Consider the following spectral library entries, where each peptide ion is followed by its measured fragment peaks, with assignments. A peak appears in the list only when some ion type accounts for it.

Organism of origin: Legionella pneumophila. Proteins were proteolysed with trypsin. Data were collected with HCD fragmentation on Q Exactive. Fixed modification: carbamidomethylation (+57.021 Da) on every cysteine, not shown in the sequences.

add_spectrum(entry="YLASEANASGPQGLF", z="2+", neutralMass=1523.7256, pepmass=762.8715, mz=[1246.571, 964.439, 946.427, 820.384, 618.325, 561.304, 348.192, 315.130, 283.140, 279.170, 277.155, 249.160, 226.119, 186.087, 171.113, 166.086, 159.076, 143.118, 136.076, 120.081, 101.071], h=[19, 15, 16, 21, 25, 29, 29, 17, 39, 30, 86, 96, 50, 29, 38, 82, 45, 45, 86, 100, 20], ann=["b13", "b10", "b10-H2O", "b8", "y6", "y5", "b3", "int EAN", "int GPQ", "y2", "b2", "a2", "int PQ", "int AN", "int GL", "y1", "int AS", "int GL-CO", "imm. Y", "imm. F", "imm. Q"])
ID confidence: high, 99%

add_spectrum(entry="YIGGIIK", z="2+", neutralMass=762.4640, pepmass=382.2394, mz=[600.409, 487.324, 430.302, 341.218, 277.155, 260.197, 249.160, 242.186, 228.134, 147.113, 136.076, 130.086, 129.102], h=[19, 58, 2, 10, 4, 18, 59, 3, 24, 14, 100, 6, 17], ann=["y6", "y5", "y4", "int IGGI", "b2", "y2", "a2", "y2-H2O", "int IGG", "y1", "imm. Y", "y1-NH3", "y1-H2O"])
ID confidence: high, 99%